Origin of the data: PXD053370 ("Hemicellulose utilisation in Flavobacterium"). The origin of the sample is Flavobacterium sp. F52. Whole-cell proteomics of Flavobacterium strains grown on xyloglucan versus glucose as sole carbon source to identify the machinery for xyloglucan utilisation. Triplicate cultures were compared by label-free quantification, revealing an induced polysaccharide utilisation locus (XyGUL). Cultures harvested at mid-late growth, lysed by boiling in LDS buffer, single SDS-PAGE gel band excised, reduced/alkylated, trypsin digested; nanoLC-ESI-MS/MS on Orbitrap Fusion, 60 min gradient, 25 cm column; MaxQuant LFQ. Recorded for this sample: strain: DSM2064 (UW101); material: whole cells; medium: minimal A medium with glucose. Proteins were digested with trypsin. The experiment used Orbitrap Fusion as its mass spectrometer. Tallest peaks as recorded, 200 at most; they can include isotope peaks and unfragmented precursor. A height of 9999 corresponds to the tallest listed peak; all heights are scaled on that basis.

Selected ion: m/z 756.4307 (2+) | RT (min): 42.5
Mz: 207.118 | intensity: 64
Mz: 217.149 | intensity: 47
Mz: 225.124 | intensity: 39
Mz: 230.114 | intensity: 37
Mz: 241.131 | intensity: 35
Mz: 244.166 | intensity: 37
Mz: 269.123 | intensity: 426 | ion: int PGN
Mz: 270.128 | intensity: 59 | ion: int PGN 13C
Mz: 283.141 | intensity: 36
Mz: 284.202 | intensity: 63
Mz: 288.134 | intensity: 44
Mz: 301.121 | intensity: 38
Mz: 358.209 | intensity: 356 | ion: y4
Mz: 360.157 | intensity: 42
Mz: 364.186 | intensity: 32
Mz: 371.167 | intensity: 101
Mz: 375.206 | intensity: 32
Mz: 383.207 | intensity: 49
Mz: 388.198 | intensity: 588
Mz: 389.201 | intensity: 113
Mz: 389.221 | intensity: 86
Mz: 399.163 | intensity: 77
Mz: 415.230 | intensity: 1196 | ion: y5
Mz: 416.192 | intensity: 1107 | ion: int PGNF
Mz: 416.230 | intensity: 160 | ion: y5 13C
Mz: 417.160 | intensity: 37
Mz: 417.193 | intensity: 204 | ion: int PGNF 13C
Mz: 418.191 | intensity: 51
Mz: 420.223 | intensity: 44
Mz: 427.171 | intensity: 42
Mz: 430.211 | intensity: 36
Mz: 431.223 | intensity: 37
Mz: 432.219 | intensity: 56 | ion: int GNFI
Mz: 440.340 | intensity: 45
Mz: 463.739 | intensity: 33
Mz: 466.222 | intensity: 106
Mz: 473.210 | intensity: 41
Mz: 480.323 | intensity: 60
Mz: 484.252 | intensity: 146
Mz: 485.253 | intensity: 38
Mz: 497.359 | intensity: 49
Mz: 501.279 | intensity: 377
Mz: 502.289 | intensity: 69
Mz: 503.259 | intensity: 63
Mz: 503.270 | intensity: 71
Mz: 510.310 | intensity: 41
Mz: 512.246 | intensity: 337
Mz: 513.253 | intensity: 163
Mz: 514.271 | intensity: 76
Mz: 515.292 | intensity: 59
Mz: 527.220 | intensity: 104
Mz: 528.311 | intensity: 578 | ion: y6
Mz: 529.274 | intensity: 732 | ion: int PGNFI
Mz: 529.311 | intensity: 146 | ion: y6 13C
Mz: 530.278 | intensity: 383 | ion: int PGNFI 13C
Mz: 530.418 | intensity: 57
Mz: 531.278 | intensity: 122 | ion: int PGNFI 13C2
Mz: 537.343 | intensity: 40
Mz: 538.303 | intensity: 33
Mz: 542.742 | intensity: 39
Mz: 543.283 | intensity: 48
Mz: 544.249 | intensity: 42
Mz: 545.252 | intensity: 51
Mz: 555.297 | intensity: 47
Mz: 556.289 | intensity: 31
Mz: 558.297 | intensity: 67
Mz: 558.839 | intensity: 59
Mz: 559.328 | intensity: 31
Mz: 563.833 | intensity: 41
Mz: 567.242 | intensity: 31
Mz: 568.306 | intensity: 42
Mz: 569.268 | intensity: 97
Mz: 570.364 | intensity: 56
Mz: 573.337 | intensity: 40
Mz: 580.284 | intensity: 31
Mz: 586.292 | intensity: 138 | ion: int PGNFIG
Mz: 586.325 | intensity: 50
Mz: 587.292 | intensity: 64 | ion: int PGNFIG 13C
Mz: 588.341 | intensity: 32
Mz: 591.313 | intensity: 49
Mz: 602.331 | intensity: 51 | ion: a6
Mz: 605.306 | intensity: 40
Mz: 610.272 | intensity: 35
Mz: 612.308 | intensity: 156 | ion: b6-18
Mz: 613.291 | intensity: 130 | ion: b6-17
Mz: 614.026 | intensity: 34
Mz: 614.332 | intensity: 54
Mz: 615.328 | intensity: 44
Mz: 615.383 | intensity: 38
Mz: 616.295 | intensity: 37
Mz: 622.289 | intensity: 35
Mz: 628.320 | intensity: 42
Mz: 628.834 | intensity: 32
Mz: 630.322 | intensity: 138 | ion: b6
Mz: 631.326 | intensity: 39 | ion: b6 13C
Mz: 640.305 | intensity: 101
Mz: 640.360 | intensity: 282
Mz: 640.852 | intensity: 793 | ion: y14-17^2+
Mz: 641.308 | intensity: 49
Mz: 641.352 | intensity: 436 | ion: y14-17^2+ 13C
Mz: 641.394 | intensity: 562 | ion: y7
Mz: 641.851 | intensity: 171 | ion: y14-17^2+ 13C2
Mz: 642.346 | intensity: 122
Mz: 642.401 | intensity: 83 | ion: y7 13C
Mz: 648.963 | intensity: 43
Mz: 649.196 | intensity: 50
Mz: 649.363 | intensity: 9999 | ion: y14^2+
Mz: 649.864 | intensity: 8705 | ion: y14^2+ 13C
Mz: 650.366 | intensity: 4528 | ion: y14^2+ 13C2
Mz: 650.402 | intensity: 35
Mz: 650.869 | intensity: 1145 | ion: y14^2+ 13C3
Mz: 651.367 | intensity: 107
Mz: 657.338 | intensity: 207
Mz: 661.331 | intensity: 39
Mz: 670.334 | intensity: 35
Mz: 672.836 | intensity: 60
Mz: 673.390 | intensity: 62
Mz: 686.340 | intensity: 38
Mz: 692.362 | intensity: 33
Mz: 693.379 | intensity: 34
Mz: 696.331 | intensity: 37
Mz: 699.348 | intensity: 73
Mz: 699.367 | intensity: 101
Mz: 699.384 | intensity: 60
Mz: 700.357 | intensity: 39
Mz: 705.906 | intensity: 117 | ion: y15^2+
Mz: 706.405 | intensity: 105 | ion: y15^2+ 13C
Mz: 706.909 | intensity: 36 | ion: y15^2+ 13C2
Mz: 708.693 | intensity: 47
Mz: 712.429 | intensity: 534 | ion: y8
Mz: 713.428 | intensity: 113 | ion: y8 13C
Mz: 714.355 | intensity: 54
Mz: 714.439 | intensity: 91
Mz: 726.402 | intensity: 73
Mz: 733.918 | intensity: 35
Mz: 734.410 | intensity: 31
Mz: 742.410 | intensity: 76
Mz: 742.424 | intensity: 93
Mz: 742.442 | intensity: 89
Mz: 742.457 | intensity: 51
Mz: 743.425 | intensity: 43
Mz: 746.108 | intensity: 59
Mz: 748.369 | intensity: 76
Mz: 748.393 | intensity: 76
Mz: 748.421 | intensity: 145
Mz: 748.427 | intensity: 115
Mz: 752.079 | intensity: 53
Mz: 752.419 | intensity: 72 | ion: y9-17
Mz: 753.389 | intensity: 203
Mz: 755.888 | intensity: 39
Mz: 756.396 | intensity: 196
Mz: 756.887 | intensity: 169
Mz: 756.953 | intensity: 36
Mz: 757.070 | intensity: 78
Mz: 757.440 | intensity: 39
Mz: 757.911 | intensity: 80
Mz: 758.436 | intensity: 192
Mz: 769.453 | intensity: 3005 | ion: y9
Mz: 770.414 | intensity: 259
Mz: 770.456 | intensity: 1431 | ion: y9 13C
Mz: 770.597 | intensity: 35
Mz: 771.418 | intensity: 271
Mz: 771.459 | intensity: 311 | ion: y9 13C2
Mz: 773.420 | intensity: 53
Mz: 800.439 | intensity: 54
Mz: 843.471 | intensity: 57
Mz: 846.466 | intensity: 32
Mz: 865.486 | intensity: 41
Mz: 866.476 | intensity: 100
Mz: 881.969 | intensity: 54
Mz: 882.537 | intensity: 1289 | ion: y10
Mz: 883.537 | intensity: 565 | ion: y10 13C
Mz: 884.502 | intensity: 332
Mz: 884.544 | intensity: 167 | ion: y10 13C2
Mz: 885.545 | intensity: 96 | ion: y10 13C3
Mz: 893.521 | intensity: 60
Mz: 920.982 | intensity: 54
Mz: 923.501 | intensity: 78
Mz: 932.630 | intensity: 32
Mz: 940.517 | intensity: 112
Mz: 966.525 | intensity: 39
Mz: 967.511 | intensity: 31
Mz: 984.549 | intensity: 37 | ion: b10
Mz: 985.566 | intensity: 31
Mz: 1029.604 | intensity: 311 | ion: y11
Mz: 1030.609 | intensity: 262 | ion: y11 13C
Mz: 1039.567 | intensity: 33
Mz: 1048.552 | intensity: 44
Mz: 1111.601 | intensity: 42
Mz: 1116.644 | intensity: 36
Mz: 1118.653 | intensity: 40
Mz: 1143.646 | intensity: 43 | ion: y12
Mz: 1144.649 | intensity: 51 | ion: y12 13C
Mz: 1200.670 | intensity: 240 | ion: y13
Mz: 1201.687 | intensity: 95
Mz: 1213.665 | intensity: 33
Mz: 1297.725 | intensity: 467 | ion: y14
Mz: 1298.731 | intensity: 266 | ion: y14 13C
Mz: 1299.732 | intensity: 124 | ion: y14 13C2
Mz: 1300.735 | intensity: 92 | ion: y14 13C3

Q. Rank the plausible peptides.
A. TIPGNFIGALIGPGGK (confidence 99%)

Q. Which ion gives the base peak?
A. m/z 649.363 is labelled y14^2+, which refers to the last 14 residues (PGNFIGALIGPGGK), charge 2+.

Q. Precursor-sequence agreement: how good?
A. The error is -2.6 ppm, given a calculated m/z of 756.4327.

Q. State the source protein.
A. Polyribonucleotide nucleotidyltransferase (pnp, A0AAC9CYT4, Flavobacterium anhuiense), residues 564 to 579.

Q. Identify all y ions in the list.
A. y4, y5, y6, y7, y8, y9, y10, y11, y12, y13, y14 and y15.